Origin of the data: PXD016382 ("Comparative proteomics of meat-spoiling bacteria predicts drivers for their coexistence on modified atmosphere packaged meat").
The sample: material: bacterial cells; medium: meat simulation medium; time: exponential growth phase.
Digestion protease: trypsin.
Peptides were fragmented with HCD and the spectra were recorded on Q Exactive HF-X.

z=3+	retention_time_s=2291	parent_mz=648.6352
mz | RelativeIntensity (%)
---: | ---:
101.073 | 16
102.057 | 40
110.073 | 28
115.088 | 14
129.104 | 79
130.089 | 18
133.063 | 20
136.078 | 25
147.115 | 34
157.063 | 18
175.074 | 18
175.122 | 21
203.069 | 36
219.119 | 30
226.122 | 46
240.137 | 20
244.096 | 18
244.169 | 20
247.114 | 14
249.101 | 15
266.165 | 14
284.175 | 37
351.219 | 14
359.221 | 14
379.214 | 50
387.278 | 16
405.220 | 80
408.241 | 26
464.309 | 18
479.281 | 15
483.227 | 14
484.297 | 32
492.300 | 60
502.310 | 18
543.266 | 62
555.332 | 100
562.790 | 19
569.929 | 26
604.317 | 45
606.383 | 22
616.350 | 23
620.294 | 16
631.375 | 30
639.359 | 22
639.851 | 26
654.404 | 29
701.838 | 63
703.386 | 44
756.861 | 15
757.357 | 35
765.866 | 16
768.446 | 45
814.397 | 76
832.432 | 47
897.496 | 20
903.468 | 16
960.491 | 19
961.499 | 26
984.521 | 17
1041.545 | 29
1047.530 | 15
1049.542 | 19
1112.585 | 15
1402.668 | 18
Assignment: SDNPQYDYDESKDLVR (almost certain, 99%)
Mods: none
Monoisotopic mass: 1942.8545 Da
Intensity explained: 30%
Backbone bonds with an ion: 10 of 15
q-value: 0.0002
Protein: 6-phospho-beta-glucosidase (RAK27_14990, A0AAW9JTV5)
Stretches of unproven order: S1-D2, Y6-D7, D9-E10, S11-K12, L14-V15
Peak identities: y13^2 at 814.40; y11^2 at 701.84; y13^3 at 543.27; immonium E at 102.06; b2 at 203.07; y12-17^2 at 757.36; y4-18 at 484.30; y8 at 961.50; immonium Y at 136.08; y1 at 175.12; y9^2 at 562.79; y4 at 502.31; y11 at 1402.67; a2 at 175.07; y3 at 387.28; immonium Q at 101.07; y12^2 at 765.87; y12-18^2 at 756.86; y6^2 at 359.22
Probable second peptide in the scan: KFEQAVEAGSENVASLHK, charge 3, m/z 648.68; its peaks: y1 at 147.12; y2 at 284.18; b3 at 405.22; y5 at 555.33; b5 at 604.32; y6 at 654.40; b6 at 703.39; y7 at 768.45; b7 at 832.43; y8 at 897.50; b8 at 903.47; b9 at 960.49; y9 at 984.52; y10 at 1041.55; b10 at 1047.53; y11 at 1112.59